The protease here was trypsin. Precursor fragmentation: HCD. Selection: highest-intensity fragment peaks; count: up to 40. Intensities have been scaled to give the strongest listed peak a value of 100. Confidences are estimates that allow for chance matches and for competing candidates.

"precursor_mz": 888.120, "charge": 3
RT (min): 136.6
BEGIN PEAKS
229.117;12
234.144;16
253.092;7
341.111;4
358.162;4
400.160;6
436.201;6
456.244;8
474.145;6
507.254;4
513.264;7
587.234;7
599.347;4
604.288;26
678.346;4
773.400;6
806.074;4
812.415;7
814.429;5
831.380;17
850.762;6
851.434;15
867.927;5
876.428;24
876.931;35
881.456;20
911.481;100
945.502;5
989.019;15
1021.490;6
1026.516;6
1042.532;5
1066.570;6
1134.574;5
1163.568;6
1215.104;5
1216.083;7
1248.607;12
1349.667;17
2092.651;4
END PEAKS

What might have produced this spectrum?
IDENDVSKPLQIFHDPPLPASDSK - near certain, 99%

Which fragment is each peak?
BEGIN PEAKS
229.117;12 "b2"
234.144;16 "y2"
253.092;7 "int HD"
341.111;4 "none"
358.162;4 "b3"
400.160;6 "int FHD"
436.201;6 "y4"
456.244;8 "y9++"
474.145;6 "int DEND"
507.254;4 "none"
513.264;7 "none"
587.234;7 "b5"
599.347;4 "none"
604.288;26 "y6"
678.346;4 "none"
773.400;6 "none"
806.074;4 "none"
812.415;7 "none"
814.429;5 "y8"
831.380;17 "none"
850.762;6 "none"
851.434;15 "none"
867.927;5 "b15-NH3++"
876.428;24 "b15++"
876.931;35 "b15++ M+1"
881.456;20 "y16++"
911.481;100 "y9"
945.502;5 "y17++"
989.019;15 "y18++"
1021.490;6 "none"
1026.516;6 "y10"
1042.532;5 "none"
1066.570;6 "none"
1134.574;5 "none"
1163.568;6 "y11"
1215.104;5 "b22++"
1216.083;7 "none"
1248.607;12 "none"
1349.667;17 "none"
2092.651;4 "none"
END PEAKS

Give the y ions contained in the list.
y2, y4, y6, y8, y9, y10, y11, y16, y17 and y18.

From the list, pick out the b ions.
b2, b3, b5, b15 and b22.

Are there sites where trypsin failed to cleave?
No missed sites.